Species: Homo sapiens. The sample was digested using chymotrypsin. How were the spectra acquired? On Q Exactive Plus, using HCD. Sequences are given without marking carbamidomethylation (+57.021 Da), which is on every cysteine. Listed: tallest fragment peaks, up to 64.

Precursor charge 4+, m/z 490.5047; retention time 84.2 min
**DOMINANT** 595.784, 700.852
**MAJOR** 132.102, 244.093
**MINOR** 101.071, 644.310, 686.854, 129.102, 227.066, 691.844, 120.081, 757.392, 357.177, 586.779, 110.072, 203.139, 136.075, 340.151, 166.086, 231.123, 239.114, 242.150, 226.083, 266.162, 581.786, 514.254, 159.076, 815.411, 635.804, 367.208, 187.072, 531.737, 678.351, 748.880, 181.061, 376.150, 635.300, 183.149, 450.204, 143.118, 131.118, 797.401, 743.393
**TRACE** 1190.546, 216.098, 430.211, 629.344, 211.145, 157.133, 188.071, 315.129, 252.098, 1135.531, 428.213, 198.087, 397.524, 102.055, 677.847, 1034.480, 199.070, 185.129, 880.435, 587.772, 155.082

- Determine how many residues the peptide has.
  Length: 17 residues.

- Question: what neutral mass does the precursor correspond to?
  Using (m/z − 1.00728) × 4, the mass is 1957.990 Da.

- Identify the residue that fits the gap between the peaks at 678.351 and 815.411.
  Delta = 137.060; match: histidine (H) (residue mass 137.059).

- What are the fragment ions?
  * 132.102 = y1 +L
* 203.139 = y2 +A
* 266.162 = b2 +KH
* 367.208 = b3 +T
* 678.351 = b6 +PVD
* 815.411 = b7 +H
* 514.254 = b9²⁺ +PD
* 595.784 = b10²⁺ +Y
* 397.524 = b10³⁺
* 644.310 = b11²⁺ +P
* 700.852 = b12²⁺ +L
* 757.392 = b13²⁺ +L
* 185.129 = y2-H2O
* 428.213 = y4-H2O
* 797.401 = b7-H2O
* 586.779 = b10-H2O²⁺
* 635.300 = b11-H2O²⁺
* 635.804 = b11-NH3²⁺
* 691.844 = b12-H2O²⁺
* 748.880 = b13-NH3²⁺
* 159.076 = int. DA-CO
* 183.149 = int. PL-CO
* 187.072 = int. DA
* 211.145 = int. PL
* 216.098 = int. QD-CO
* 239.114 = int. HT
* 242.150 = int. LQ
* 244.093 = int. QD
* 315.129 = int. QDA
* 357.177 = int. LQD
* 376.150 = int. PDY
* 101.071 = immonium Q
* 110.072 = immonium H
* 136.075 = immonium Y

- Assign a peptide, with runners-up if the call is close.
  KHTPVDHPDYPLLQDAL (confidence 0.99)

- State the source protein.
  Active breakpoint cluster region-related protein (ABR, Q12979), residues 255 to 271.

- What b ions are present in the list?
  b2, b3, b6, b7, b9, b10, b11, b12 and b13.

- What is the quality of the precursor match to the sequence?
  m/z calculated: 490.5047. Resulting error: 0.0 ppm.

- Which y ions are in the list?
  y1 and y2.